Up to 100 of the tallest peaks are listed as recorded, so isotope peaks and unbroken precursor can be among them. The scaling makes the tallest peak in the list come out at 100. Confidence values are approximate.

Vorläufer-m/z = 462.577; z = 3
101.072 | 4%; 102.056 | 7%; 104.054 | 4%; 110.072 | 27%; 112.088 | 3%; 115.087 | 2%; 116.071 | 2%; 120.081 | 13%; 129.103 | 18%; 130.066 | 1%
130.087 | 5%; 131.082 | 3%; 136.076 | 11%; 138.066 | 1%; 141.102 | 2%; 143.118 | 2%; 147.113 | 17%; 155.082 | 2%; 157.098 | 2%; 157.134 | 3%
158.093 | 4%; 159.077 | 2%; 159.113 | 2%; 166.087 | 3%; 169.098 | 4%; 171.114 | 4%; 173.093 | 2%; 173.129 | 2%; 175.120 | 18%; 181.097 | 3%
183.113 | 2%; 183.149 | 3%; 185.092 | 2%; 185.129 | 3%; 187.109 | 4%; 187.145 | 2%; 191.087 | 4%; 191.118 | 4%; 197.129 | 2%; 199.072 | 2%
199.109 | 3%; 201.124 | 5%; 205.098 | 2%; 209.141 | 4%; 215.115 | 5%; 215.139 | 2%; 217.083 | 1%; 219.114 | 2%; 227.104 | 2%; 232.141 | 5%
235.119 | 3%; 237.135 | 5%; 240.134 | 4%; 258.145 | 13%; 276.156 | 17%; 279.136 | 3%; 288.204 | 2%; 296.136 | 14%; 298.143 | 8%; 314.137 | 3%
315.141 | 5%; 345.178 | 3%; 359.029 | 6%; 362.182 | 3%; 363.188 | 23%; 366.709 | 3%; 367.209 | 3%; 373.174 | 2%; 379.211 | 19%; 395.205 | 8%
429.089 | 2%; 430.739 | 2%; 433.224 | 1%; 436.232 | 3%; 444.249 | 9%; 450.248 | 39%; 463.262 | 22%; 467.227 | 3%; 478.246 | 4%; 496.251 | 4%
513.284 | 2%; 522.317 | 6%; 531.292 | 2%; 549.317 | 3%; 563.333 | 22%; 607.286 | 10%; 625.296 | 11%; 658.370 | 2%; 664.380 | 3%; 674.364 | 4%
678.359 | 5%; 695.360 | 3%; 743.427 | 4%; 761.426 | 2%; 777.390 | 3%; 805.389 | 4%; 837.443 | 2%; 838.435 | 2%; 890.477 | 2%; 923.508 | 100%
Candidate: SAHVTEPTLAFGR (confident)
PTMs: none; Chemical formula: C61H96N18O19; Calculated monoisotopic mass: 1384.7099 Da; Bonds covered: 11 of 12; Taxon: Streptomyces rimosus
Peak annotations:
102.06,immonium E
110.07,immonium H
112.09,immonium R-NH3
120.08,immonium F
131.08,a2
158.09,y1-NH3
159.08,b2
175.12,y1
215.12,y2-NH3
232.14,y2
296.14,b3
362.18,y3-NH3
367.21,a4
379.21,y3
395.21,b4
433.22,y4-NH3
450.25,y4
467.23,HVTE internal
478.25,b5-H2O
496.25,b5
563.33,y5
607.29,b6-H2O
625.30,b6
664.38,y6
743.43,y7-H2O
761.43,y7
805.39,b8-H2O
890.48,y8

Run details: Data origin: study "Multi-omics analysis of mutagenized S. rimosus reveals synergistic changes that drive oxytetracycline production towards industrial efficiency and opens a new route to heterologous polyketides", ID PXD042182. Sample: Streptomyces rimosus subsp. rimosus. Sample conditions: material: cells. Cleavage enzyme: trypsin. The peptides were measured on Q Exactive HF. Fragments with a clear isotope pattern were recalculated as singly charged ions.